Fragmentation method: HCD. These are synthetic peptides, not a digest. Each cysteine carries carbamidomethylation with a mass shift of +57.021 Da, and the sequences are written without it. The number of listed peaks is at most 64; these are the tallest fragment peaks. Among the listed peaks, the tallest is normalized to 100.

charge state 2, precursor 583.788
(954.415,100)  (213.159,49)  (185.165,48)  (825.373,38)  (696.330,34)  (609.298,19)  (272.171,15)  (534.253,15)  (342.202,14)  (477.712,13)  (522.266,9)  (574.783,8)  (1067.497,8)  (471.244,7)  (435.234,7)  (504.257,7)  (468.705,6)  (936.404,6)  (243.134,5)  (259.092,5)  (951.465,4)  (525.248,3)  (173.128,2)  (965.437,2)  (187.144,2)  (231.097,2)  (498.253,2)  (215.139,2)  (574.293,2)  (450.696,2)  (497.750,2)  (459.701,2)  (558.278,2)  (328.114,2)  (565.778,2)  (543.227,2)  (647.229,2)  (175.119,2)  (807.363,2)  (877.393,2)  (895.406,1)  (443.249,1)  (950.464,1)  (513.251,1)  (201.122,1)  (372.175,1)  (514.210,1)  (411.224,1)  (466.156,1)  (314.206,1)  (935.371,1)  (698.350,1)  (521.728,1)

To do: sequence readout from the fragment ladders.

The precursor appears at m/z 583.788 with charge 2+; its neutral mass is 1165.561 Da.

y-ion ladder, read starting at the C-terminus, from H2O plus a proton (19.018):
y1 175.119: +156.101 = R
y2 272.171: +97.052 = P
y3 435.234: +163.063 = Y
y4 522.266: +87.032 = S
y5 609.298: +87.032 = S
y6 696.330: +87.032 = S
y7 825.373: +129.043 = E
y8 954.415: +129.042 = E
y9 1067.497: +113.082 = L/I
Remaining mass between the last y ion and MH+: 99.07 = V

Stepping through the b ions from the N-terminus, beginning from a proton (1.007):
b2 213.159: +212.152 = a gap that fits L/I + V (order open)
b3 342.202: +129.043 = E
b4 471.244: +129.042 = E
b5 558.278: +87.034 = S
b? 895.406: +337.128 = residues not identified by this step
Whole peptide (MH+, less water) minus the last b ion: 253.15 = a gap that fits P + R (order open)

The matched peptide is VLEESSSYPR, calculated mass 1165.562 Da. The mass differences alone cannot distinguish L from I.

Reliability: 99%
Explained peaks: y8 at 954.415, b2 at 213.159, a2 at 185.165, y7 at 825.373, y6 at 696.330, y5 at 609.298, y2 at 272.171, y9^2 at 534.253, b3 at 342.202, y8^2 at 477.712, y4 at 522.266, p-H2O^2 at 574.783, y9 at 1067.497, b4 at 471.244, y3 at 435.234, y4-H2O at 504.257, y8-H2O^2 at 468.705, y8-H2O at 936.404, internal LE at 243.134, internal EE at 259.092, y9-H2O^2 at 525.248, internal EE-CO at 231.097, internal LE-CO at 215.139, b5 at 558.278, y1 at 175.119, y7-H2O at 807.363, b8-H2O at 877.393, b8 at 895.406, a4 at 443.249, internal LEE at 372.175, a3 at 314.206